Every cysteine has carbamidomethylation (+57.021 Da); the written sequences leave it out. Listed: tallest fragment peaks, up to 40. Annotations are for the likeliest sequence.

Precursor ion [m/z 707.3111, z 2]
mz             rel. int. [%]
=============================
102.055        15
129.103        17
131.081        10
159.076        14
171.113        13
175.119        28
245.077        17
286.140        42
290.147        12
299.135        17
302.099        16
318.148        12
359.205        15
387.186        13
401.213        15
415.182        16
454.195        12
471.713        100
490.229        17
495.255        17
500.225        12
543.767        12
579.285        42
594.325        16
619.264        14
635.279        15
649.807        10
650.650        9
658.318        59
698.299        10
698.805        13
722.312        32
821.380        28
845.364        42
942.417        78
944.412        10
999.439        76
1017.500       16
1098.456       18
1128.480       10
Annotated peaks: y1 (175.119); y2 (290.147); y4 (490.229); y5 (619.264); y7 (845.364); y8 (942.417); y8^2 (471.713); y9 (999.439); y9^2 (500.225); y10 (1128.480); b2 (171.113); b3 (286.140); b4 (415.182); b5-H2O (454.195); a4 (387.186); precursor-H2O^2 (698.299); internal DQ(+0.98) (245.077); internal GDQ(+0.98) (302.099); E immonium (102.055); precursor-H2O^2 M+1 (698.805)
Candidates: {"LGDQ(+0.98)GPPEEAEDR": "99%"}
Cleavages seen: 9 of 12; Protein match: Podocalyxin (PODXL, O00592); Position in protein: 445-457; Taxon: Homo sapiens; Neutral mass: 1412.608 Da

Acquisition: Sample from Homo sapiens. Recorded for this sample: material: glioblastoma cell line cells. The experiment used HCD for fragmentation.